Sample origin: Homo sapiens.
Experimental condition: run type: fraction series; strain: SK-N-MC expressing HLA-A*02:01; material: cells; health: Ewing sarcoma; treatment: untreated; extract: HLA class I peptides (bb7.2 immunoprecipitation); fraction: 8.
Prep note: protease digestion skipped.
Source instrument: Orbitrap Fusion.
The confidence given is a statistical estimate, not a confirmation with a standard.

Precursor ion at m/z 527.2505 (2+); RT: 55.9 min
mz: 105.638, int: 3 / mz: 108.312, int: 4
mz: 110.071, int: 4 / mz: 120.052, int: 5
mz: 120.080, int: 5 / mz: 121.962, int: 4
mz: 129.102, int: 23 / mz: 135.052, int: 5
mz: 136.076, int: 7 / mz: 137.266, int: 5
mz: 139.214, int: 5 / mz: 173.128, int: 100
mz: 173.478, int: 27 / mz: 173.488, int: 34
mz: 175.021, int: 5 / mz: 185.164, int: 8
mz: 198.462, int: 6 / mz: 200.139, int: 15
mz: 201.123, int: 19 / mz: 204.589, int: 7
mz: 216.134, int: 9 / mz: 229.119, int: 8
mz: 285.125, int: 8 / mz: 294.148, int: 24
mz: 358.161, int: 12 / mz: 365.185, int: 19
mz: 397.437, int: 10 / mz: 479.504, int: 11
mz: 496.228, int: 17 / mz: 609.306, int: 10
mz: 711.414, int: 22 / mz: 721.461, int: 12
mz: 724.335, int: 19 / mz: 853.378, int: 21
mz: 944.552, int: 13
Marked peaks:
294.148 y2 +KM[Oxidation]
365.185 y3 +A
496.228 y4 +M
609.306 y5 +L
724.335 y6 +D
853.378 y7 +E
201.123 b2 +SL
173.128 a2
200.139 AK internal
229.119 DL internal
358.161 LED internal
Call: SLEDLMAKM[Oxidation] (prob. 0.99)
Chemical formula: C43H76N10O16S2
Share of listed intensity explained: 52%
Bond coverage: 6 of 8
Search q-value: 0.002
Protein match: Ubiquitin-like modifier-activating enzyme 5 (UBA5, Q9GZZ9)
Observed mass: 1052.486 Da